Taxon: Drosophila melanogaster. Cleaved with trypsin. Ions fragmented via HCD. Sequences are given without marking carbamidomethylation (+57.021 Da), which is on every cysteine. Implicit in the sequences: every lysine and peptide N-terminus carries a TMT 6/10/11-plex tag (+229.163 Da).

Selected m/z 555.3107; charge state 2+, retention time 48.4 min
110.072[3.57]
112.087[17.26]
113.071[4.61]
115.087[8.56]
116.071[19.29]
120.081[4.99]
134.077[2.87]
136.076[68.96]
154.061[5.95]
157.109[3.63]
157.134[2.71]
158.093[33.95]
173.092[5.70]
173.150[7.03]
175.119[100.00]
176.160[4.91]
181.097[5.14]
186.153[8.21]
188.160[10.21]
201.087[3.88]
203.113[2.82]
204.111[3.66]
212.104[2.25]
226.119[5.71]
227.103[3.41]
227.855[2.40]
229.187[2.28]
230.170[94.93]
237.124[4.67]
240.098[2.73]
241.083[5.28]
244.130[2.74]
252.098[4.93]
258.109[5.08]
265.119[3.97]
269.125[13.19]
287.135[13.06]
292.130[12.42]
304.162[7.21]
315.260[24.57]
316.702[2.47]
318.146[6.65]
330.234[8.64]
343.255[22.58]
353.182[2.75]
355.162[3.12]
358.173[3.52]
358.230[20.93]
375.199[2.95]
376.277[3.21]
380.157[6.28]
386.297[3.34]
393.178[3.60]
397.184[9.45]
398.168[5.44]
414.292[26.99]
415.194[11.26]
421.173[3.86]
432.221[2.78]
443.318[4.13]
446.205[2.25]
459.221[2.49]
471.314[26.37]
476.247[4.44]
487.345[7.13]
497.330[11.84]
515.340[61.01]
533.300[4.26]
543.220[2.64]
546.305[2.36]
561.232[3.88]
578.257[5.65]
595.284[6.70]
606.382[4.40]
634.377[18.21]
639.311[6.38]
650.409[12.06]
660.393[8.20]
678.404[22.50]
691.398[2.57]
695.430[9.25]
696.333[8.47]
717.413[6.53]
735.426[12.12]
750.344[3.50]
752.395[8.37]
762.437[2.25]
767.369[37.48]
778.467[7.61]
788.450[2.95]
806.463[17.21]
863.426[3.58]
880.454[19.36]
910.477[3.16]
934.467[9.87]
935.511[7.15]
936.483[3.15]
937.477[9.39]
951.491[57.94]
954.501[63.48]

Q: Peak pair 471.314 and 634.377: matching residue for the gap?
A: The gap amounts to 163.063; the matching residue is tyrosine (Y) at residue mass 163.063.

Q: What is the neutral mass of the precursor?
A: The m/z less the proton mass (1.00728), all multiplied by 2, is 1108.607 Da.

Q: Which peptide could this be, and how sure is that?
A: QLYTAER, 0.99

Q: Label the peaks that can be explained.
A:
175.119,y1
230.170,whole tag
136.076,Y immonium
158.093,y1-NH3
471.314,b2
358.230,b1
634.377,b3
112.087,R-NH3 immonium
806.463,b5
287.135,y2-NH3
735.426,b4
330.234,a1
752.395,y6
778.467,a5
304.162,y2
935.511,b6
717.413,b4-H2O
639.311,y5
476.247,y4
606.382,a3
443.318,a2
157.109,y1-H2O
358.173,y3-NH3
375.199,y3
788.450,b5-H2O
459.221,y4-NH3
546.305,precursor-H2O²⁺

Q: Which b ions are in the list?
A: b1, b2, b3, b4, b5 and b6.

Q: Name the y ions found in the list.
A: y1, y2, y3, y4, y5 and y6.

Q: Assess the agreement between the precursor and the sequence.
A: Referenced to the computed m/z of 555.3113, the error is -1.0 ppm.